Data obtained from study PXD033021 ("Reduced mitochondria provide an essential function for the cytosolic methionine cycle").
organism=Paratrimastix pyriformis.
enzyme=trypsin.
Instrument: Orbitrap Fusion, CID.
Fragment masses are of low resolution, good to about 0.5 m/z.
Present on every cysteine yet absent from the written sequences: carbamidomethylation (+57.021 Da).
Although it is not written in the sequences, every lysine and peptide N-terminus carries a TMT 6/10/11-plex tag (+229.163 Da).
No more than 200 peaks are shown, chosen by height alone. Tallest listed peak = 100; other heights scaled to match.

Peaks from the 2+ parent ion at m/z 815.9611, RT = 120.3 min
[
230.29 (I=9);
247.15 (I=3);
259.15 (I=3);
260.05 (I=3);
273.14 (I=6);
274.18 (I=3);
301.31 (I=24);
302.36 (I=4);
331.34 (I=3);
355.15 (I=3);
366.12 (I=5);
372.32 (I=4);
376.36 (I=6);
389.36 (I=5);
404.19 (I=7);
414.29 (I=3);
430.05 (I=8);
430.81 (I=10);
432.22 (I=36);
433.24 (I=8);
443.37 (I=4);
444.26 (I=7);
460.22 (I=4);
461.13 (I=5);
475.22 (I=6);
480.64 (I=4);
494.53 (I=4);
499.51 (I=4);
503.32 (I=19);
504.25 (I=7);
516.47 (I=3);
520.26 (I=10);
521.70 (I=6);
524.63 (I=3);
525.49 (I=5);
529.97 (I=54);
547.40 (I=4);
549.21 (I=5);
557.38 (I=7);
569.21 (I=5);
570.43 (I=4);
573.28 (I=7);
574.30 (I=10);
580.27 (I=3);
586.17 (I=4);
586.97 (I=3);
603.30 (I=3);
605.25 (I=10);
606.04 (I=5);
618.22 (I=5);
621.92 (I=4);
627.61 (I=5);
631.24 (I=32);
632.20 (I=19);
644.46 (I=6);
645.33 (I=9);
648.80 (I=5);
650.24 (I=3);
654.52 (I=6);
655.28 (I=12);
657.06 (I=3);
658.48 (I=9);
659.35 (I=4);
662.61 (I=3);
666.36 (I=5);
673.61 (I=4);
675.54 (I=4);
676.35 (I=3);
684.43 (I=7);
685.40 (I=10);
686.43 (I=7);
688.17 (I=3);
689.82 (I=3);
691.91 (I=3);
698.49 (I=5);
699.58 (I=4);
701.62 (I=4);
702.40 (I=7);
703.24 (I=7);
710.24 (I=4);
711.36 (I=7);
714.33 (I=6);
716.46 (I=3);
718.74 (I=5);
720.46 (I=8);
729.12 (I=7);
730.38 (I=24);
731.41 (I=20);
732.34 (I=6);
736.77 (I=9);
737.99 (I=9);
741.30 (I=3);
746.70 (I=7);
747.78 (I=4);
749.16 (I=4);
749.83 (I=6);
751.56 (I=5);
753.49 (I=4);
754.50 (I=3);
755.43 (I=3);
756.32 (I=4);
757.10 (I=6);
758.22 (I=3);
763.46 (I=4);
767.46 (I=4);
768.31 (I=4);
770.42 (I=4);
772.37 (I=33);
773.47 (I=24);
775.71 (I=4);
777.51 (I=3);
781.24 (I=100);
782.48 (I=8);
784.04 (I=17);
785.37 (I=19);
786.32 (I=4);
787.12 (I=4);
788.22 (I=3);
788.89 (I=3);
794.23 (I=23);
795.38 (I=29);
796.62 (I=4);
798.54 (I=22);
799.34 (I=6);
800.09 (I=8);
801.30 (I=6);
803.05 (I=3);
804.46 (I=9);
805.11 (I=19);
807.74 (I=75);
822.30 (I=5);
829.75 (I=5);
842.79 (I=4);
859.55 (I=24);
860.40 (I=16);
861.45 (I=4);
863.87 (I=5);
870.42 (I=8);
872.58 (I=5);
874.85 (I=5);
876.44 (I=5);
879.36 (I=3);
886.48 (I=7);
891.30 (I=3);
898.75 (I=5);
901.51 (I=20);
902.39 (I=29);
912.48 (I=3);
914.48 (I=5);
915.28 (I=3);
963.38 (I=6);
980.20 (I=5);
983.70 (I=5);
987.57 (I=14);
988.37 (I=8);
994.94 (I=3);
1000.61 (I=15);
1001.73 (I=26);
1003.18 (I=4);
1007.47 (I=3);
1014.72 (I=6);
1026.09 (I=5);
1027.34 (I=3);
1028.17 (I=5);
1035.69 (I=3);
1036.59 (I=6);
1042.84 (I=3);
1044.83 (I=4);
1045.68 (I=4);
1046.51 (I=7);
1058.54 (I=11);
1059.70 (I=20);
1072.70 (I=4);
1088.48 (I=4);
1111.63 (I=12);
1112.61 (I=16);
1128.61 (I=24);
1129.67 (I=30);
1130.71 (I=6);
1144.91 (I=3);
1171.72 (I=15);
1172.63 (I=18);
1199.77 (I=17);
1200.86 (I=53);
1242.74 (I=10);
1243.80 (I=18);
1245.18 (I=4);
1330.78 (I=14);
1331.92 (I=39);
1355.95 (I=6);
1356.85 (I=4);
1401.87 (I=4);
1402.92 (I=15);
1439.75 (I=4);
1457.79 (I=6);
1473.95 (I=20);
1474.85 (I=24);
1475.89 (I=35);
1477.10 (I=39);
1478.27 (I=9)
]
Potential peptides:
1. AMAQVEQALALTR	99%
PTMs: only the fixed ones
Precursor mass error: +0.1 ppm
Share of listed intensity explained: 26%
Bond coverage: 10 of 12
Source protein: Tetratricopeptide repeat protein 27 (PAPYR_2013, A0ABQ8UQM0)
Observed mass: 1629.908 Da
Order not fixed by the main ion series: L11-R13
Explained peaks: y4 at 460.22, y5 +L at 573.28, y6 +A at 644.46, y7 +Q at 772.37, y8 +E at 901.51, y9 +V at 1000.61, y10 +Q at 1128.61, y11 +A at 1199.77, y12 +M at 1330.78, b1 +A at 301.31, b2 +M at 432.22, b3 +A at 503.32, b4 +Q at 631.24, b5 +V at 730.38, b6 +E at 859.55, b7 +Q at 987.57, b8 +A at 1058.54, b9 +L at 1171.72, b10 +A at 1242.74, y2-NH3 at 259.15, y7-NH3 at 755.43, y10-NH3 at 1111.63, b2-H2O at 414.29, b12-NH3 at 1439.75, a1 at 273.14, a2 at 404.19, a4 at 603.30, a5 at 702.40, parent-NH3++ at 807.74, b2 iso1 at 433.24, b3 iso1 at 504.25, b6 iso1 at 860.40, b7 iso1 at 988.37